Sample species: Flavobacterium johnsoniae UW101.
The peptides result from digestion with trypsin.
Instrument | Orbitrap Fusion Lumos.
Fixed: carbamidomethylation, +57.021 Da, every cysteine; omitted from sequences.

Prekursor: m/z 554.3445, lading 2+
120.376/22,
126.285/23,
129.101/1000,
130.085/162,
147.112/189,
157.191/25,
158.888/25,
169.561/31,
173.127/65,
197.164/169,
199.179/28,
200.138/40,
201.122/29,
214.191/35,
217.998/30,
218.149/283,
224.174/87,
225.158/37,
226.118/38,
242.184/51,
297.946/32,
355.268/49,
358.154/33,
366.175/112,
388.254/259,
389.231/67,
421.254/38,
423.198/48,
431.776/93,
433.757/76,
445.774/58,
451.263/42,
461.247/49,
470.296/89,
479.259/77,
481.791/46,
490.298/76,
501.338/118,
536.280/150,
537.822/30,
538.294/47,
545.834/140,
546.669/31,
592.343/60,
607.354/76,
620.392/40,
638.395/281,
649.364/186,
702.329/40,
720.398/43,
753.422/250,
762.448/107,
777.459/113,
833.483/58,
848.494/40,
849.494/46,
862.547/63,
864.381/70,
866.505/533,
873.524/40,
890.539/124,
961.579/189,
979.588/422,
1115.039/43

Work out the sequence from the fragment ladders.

With a charge of 2+, the precursor at m/z 554.3445 amounts to 1106.674 Da as a neutral molecule.

Starting from water plus a proton (19.018), the y series reads from the C-terminus:
y1 147.112: +128.094 = K
y2 218.149: +71.037 = A
y4 388.254: +170.105 = tentatively A + V, or G + L/I, order unknown
y5 501.338: +113.084 = L/I
y6 638.395: +137.057 = H
y7 753.422: +115.027 = D
y8 866.505: +113.083 = L/I
y9 979.588: +113.083 = L/I
The gap from the last y ion to the whole peptide (MH+) is 128.09, which corresponds to K

From the N-terminus, the b series, with one proton (1.007) as its origin:
b2 242.184: +241.177 = tentatively K + L/I, order unknown
b3 355.268: +113.084 = L/I
b4 470.296: +115.028 = D
b5 607.354: +137.058 = H
b7 777.459: +170.105 = tentatively A + V, or G + L/I, order unknown
b8 890.539: +113.080 = L/I
b9 961.579: +71.040 = A
End of the b ladder to MH+ - H2O: 128.09 = K

The complement of y 388.254 lies 57.02 from b 777.459: G

Spectrum assigned to KLLDHLGIAK (calc. 1106.681 Da). These steps cannot tell L from I.

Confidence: confident
Assignments: 129.10 is y_1-H2O, 130.09 is y_1-NH3, 147.11 is y_1, 200.14 is y_2-H2O, 201.12 is y_2-NH3, 214.19 is a_2, 218.15 is y_2, 224.17 is b_2-H2O, 225.16 is b_2-NH3, 242.18 is b_2, 355.27 is b_3, 366.18 is int(LDH), 388.25 is y_4, 389.23 is b_7++, 421.25 is int(HLGI), 423.20 is int(DHLG), 433.76 is y_8++, 445.77 is b_8++, 470.30 is b_4, 479.26 is int(LLDH), 481.79 is y_9-NH3++, 490.30 is y_9++, 501.34 is y_5, 545.83 is precursor-NH3++, 607.35 is b_5, 638.40 is y_6, 753.42 is y_7, 777.46 is b_7, 848.49 is y_8-H2O, 862.55 is a_8, 866.51 is y_8, 873.52 is b_8-NH3, 890.54 is b_8, 961.58 is b_9, 979.59 is y_9